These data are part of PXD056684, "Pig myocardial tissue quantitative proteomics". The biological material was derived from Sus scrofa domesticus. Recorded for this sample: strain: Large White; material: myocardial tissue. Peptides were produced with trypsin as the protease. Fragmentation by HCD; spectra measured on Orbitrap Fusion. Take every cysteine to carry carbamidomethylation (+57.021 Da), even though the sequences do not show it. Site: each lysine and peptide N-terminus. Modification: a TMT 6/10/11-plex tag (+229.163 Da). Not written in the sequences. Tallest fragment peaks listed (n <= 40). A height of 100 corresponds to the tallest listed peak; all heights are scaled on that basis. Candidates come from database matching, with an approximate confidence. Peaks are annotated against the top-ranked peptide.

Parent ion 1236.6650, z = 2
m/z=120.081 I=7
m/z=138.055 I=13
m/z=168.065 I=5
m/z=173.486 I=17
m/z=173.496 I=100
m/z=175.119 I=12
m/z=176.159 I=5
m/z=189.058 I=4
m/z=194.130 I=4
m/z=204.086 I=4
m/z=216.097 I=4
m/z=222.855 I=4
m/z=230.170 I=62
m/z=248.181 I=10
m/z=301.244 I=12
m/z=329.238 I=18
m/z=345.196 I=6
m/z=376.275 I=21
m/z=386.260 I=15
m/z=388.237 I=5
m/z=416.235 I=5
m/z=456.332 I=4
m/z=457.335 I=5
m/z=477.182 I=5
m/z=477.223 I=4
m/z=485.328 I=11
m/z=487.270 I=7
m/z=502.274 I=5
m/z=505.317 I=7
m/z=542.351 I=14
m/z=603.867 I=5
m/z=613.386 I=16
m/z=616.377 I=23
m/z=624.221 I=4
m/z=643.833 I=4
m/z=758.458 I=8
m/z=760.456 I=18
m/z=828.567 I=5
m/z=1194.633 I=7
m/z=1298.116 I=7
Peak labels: y1 +R 175.119; y5 616.377; b1 +V 329.238; b2 +G 386.260; b3 +V 485.328; b4 +G 542.351; b5 +A 613.386; b6 +F 760.456; a1 301.244; a3 457.335; imm F 120.081; cleaved tag 230.170
Call: VGVGAFPTEQINEIGDLLQSR
How sure: 0.90
Modified residues: only the fixed ones; Monoisotopic mass: 2471.3223 Da; Mass error: -2.8 ppm; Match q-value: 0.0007; Stretches of unproven order: P7-D16, L17-S20